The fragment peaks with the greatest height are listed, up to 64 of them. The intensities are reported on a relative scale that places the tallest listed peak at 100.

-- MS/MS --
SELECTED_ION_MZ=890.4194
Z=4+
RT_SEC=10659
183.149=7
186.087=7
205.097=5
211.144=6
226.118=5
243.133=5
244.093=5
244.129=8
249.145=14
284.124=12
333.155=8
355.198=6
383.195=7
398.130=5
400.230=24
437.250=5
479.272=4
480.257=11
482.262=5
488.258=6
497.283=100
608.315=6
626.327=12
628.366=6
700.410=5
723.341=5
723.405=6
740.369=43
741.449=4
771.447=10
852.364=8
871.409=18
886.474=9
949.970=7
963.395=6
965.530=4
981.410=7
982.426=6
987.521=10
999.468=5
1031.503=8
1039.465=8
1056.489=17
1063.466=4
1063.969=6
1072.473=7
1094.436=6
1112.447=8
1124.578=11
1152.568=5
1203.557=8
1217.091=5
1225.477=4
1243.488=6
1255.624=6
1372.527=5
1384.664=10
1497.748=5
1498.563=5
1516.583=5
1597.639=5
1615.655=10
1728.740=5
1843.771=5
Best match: EGNDLWHEMMESGVIDKTALVFGQMNEPPGAR - high, 99%
Chemical formula: C153H236N42O50S3; Precursor error: +3.0 ppm; Cleavages seen: 18 of 31; Precursor neutral mass: 3557.648 Da; Order not shown by the fragments: E1-H7, S12-G13, K17-A19, L20-V21, P29-R32
Identified fragments:
y4	400.230
y5 +P	497.283
y5^2	249.145
y6 +E	626.327
y7 +N	740.369
y8 +M	871.409
y9 +Q	999.468
y10 +G	1056.489
y11 +F	1203.557
b7	852.364
b8 +E	981.410
b9 +M	1112.447
b10 +M	1243.488
b11 +E	1372.527
b13 +SG	1516.583
b14 +V	1615.655
b15 +I	1728.740
b16 +D	1843.771
b19^2 +KTA	1072.473
y5-17	480.257
y6-18	608.315
y7-17	723.341
y10-17	1039.465
b4-18	398.130
b8-18	963.395
b9-18	1094.436
b10-18	1225.477
b13-18	1498.563
b14-18	1597.639
b19-18^2	1063.466
b19-17^2	1063.969
int(GQ)	186.087
int(FG)	205.097
int(PGA)	226.118
int(NE)	244.093
int(DK)	244.129
int(FGQ)	333.155
Another precursor seems to contribute: LPADVVQLEYELEYGTDKIEMHTDALVQGQR (4+), giving b2 211.144, y4 488.258, y6 700.410, b7 723.405, y7 771.447, y8 886.474, b9 965.530, y9 987.521, y10 1124.578, y11 1255.624, y12 1384.664, y13 1497.748

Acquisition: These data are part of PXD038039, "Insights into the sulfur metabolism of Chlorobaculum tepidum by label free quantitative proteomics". Derived from Chlorobaculum tepidum TLS. Conditions of this sample: material: whole cell lysate; time: 20 hours post incubation. Proteolysis was carried out with trypsin. MS/MS fragmentation: HCD.